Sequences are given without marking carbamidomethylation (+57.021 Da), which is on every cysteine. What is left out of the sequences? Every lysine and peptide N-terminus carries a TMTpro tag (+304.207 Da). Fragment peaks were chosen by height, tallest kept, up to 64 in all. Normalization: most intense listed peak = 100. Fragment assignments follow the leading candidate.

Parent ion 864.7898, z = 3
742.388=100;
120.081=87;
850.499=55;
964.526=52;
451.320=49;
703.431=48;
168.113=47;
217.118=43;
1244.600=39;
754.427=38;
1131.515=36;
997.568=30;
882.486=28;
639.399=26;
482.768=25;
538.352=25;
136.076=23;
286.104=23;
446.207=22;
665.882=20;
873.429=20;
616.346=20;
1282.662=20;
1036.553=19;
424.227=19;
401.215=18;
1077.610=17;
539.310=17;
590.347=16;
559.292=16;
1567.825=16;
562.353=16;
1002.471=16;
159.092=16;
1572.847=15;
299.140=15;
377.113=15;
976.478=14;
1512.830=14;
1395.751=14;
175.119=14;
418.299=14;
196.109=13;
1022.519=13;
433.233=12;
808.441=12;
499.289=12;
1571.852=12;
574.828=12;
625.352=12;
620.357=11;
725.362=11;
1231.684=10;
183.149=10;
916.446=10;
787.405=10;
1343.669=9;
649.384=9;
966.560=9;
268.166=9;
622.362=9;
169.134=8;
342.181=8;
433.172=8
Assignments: 120.081 imm. F | 175.119 y1 | 342.181 int(PPF) | 401.215 y3 | 562.353 b3 | 649.384 b4 | 725.362 y6-NH3 | 742.388 y6 | 873.429 y7 | 964.526 b7 | 1002.471 y8 | 1077.610 b8 | 1131.515 y9 | 1231.684 b10-H2O | 1244.600 y10 | 1343.669 y11
Sequence: SVASTDVLATVLEEMPPFPER (0.99)
Modifications: only the fixed ones; Molecular formula: C109[13C]7H187N25[15N]2O37S; Monoisotopic mass: 2591.3477 Da; Error: -0.1 ppm; Intensity explained: 33%; From protein: AP-2 complex subunit alpha-1 (Ap2a1, P17426); Protein positions: 588-608; Protein's organism: Mus musculus; Specificity: one end was not made by the enzyme; Order not fixed by the main ion series: S1-A3, T5-V7, A9-T10, P16-F18, P19-E20

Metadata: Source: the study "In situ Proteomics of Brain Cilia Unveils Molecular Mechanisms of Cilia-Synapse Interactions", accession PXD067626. organism=Mus musculus. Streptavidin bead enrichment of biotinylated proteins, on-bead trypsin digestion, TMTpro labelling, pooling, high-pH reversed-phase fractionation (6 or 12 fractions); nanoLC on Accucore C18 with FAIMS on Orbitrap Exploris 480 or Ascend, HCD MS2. Conditions of this sample: extract: streptavidin-enriched biotinylated proteins; fraction: fraction 6. The proteins were cleaved with trypsin. Fragmentation method: HCD.